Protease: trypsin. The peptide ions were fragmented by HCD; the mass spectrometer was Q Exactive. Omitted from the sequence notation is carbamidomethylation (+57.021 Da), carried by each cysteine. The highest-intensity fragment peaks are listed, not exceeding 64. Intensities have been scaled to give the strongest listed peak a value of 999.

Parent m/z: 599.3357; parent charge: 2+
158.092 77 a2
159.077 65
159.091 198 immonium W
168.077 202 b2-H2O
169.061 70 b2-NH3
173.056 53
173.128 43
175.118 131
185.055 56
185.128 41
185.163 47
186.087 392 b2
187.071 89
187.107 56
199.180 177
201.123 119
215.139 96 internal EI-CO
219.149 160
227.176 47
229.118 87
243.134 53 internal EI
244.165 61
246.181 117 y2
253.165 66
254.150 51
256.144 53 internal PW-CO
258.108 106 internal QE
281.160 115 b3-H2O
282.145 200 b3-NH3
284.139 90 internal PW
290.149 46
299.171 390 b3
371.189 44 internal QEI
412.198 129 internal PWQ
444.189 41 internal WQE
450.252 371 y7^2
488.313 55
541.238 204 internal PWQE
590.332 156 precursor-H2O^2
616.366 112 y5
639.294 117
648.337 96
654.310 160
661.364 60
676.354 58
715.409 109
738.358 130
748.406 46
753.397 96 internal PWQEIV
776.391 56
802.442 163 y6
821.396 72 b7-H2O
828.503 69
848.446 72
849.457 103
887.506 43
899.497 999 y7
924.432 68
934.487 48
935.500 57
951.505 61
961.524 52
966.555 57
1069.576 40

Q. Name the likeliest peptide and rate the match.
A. QGIPWQEIVK (99%)

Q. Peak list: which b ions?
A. b2 and b3.